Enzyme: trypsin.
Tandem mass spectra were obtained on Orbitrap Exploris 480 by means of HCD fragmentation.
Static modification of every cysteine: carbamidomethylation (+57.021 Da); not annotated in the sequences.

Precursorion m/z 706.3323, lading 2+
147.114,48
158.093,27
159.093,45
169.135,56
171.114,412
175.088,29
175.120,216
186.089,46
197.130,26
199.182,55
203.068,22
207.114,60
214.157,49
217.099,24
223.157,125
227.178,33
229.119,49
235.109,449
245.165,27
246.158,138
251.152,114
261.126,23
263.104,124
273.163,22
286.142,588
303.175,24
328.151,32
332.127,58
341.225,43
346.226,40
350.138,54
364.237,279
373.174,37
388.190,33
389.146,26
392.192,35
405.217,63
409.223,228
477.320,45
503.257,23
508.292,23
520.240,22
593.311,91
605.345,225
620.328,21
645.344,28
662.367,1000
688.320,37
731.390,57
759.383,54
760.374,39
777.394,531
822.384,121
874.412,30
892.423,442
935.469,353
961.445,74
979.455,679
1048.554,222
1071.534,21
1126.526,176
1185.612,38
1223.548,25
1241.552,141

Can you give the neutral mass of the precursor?
Neutral mass: 1410.650 Da; formula: (m/z − 1.00728) × 2.

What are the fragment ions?
y1-NH3 = 158.093 | int. PV-CO = 169.135 | b2 = 171.114 | y1 = 175.120 | int. PV = 197.130 | int. SD = 203.068 | int. FS-CO = 207.114 | int. FS-H2O = 217.099 | int. LD = 229.119 | int. FS = 235.109 | y2 = 246.158 | int. DF = 263.104 | b3 = 286.142 | int. DFS-H2O = 332.127 | int. DFS = 350.138 | y3-NH3 = 392.192 | y3 = 409.223 | y4 = 508.292 | b5 = 520.240 | y5 = 605.345 | y6-NH3 = 645.344 | y6 = 662.367 | y7-NH3 = 760.374 | y7 = 777.394 | y8-H2O = 874.412 | y8 = 892.423 | y9-H2O = 961.445 | y9 = 979.455 | y10 = 1126.526 | y11-H2O = 1223.548 | y11 = 1241.552

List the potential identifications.
GLDFSDN(deam)GPVYAR, probability 99%

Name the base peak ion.
The ion y6 gives the peak at m/z 662.367; it corresponds to the last 6 residues (GPVYAR), charge 1+.

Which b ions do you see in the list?
b2, b3 and b5.

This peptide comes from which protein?
Phenoloxidase subunit 2 (Q27452), residues 466 to 478; the same sequence is also encoded elsewhere (other genes: 2).

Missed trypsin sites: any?
No site was missed.